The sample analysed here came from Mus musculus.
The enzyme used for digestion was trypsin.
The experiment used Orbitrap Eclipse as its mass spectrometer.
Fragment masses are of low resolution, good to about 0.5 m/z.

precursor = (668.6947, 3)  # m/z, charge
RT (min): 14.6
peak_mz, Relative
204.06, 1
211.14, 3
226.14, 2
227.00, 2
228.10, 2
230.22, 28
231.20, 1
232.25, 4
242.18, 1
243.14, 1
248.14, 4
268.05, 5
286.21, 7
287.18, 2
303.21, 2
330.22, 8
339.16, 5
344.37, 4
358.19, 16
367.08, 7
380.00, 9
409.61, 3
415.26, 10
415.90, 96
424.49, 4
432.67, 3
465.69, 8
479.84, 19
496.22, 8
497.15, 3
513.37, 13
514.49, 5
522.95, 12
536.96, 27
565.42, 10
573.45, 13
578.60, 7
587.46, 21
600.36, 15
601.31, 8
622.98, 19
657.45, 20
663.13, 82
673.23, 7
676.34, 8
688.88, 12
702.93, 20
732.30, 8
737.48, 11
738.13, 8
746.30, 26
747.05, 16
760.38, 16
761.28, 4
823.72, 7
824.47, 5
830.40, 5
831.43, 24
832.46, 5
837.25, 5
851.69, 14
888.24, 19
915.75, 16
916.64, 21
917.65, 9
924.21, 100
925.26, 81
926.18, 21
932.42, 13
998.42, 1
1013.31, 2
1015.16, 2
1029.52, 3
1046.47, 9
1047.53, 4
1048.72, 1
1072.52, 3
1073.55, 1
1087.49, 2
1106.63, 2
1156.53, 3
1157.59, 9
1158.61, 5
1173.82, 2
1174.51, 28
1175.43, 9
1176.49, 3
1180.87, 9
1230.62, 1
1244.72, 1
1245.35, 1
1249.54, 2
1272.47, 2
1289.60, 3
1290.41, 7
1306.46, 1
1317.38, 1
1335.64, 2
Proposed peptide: [+229.1629]-QK[+229.1629]DQNTAC[+57.0215]SPLQR 99%
Chemical formula: C77[13C]8H144N24[15N]2O27S
Calculated monoisotopic mass: 2003.0624 Da
Intensity explained: 42%
Backbone bonds with an ion: 11 of 12
Source protein: Dihydropyrimidine dehydrogenase [NADP(+)] (Dpyd, Q8CHR6)
Residues: 897-909
Species: Mus musculus
Peak labels: 286.21 -> y2-NH3+, 303.21 -> y2+, 330.22 -> a1+, 358.19 -> b1+, 415.90 -> b3++ or y7++, 479.84 -> b4++, 513.37 -> y4+, 514.49 -> y4+ isotope, 536.96 -> b5++, 587.46 -> b6++, 600.36 -> y5+, 601.31 -> y5+ isotope, 622.98 -> b7++, 702.93 -> b8++, 737.48 -> b9-H2O++, 746.30 -> b9++, 760.38 -> y6+, 761.28 -> y6+ isotope, 830.40 -> b3+, 831.43 -> y7+, 832.46 -> y7+ isotope, 851.69 -> b11++, 915.75 -> b12++, 932.42 -> y8+, 1046.47 -> y9+, 1047.53 -> y9+ isotope, 1072.52 -> b5+, 1073.55 -> b5+ isotope, 1174.51 -> y10+, 1175.43 -> y10+ isotope, 1244.72 -> b7+, 1289.60 -> y11+